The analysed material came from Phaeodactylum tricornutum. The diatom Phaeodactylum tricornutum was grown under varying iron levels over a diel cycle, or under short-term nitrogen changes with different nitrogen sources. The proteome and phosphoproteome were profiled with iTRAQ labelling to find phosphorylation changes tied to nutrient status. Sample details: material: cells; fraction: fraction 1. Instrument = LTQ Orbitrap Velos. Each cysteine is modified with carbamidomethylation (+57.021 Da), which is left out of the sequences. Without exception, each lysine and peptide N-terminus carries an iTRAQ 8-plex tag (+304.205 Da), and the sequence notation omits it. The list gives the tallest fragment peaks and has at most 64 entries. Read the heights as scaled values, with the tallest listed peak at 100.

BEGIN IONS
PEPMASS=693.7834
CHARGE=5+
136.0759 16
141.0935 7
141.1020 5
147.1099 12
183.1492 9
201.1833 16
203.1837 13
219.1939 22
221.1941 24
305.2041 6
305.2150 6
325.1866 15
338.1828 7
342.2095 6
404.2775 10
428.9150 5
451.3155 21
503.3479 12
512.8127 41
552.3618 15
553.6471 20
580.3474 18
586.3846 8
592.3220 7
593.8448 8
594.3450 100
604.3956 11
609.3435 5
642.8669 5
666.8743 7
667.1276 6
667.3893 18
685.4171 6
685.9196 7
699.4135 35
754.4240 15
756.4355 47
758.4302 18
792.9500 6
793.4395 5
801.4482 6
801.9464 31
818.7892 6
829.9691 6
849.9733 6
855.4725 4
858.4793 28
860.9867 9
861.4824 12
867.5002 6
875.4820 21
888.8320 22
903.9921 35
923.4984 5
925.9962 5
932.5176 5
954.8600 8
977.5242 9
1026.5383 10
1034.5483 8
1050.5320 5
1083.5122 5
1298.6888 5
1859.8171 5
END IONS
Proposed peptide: ATDKYPLNFGFSGKGNTSDTK
Confidence in the match: near certain
Modified residues: only the fixed ones
Formula: C127[13C]28H246N38[15N]4O46
Calculated monoisotopic mass: 3463.9022 Da
Matched intensity: 61%
Neutral mass: 3463.881 Da
Stretches of unproven order: A1-D3, G13-K14, G15-N16
Marked peaks: 451.3155 -> y1; 552.3618 -> y2; 667.3893 -> y3; 754.4240 -> y4; 855.4725 -> y5; 1026.5383 -> y7; 758.4302 -> y9^2; 801.9464 -> y10^2; 875.4820 -> y11^2; 903.9921 -> y12^2; 977.5242 -> y13^2; 1034.5483 -> y14^2; 592.3220 -> b3; 512.8127 -> b4^2; 594.3450 -> b5^2; 642.8669 -> b6^2; 699.4135 -> b7^2; 756.4355 -> b8^2; 829.9691 -> b9^2; 858.4793 -> b10^2; 792.9500 -> y10-H2O^2; 793.4395 -> y10-NH3^2; 849.9733 -> b10-NH3^2; 923.4984 -> b11-NH3^2; 325.1866 -> internal PLN; 136.0759 -> imm Y; 305.2150 -> tag ion